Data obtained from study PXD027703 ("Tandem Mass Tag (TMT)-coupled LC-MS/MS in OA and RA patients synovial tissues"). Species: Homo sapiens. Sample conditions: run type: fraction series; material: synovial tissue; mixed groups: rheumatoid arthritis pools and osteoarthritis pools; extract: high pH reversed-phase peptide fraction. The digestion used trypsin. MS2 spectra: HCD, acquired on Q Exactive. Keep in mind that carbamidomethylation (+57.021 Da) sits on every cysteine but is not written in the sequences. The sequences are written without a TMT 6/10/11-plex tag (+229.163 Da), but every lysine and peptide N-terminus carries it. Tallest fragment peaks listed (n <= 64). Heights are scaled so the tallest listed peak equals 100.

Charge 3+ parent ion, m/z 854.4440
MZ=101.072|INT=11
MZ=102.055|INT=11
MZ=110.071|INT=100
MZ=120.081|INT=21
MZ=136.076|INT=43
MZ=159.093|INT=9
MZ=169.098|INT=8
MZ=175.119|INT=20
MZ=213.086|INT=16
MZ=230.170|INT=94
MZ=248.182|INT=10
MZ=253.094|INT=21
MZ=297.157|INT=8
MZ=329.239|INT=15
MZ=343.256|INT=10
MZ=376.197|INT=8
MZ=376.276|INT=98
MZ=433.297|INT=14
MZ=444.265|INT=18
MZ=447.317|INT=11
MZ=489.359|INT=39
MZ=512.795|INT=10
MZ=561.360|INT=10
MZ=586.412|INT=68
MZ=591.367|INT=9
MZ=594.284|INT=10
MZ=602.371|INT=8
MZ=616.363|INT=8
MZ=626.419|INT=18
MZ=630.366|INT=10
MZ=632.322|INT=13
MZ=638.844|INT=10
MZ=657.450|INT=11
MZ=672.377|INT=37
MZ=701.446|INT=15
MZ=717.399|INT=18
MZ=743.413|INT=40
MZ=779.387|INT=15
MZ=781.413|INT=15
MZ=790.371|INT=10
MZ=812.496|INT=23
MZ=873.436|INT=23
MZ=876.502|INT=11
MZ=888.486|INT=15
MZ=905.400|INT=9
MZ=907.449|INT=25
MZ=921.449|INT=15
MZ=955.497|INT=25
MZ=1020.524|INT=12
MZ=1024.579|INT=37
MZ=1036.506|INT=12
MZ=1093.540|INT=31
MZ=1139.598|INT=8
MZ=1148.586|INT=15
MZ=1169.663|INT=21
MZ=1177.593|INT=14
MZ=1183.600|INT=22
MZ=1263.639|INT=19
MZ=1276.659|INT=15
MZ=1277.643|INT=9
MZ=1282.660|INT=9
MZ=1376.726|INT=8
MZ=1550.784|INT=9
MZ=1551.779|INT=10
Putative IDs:
1. DTWFQLQHVDADSEVQGK: 90%
Modified residues: only the fixed ones
Calculated monoisotopic mass: 2560.2964 Da
Mass error: +5.4 ppm
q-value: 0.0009
Protein match: Ras GTPase-activating protein 3 (RASA3, Q14644)
Residues: 109-126
Organism: Homo sapiens
Neutral mass: 2560.310 Da
Labelled peaks:
101.072,immonium Q
102.055,immonium E
110.071,immonium H
120.081,immonium F
159.093,immonium W
230.170,whole tag
376.276,y1
433.297,y2
561.360,y3
632.322,b3
638.844,y10 2+
779.387,b4
876.502,y6
907.449,b5
1020.524,b6
1093.540,b17 2+
1148.586,b7
1177.593,y9
1276.659,y10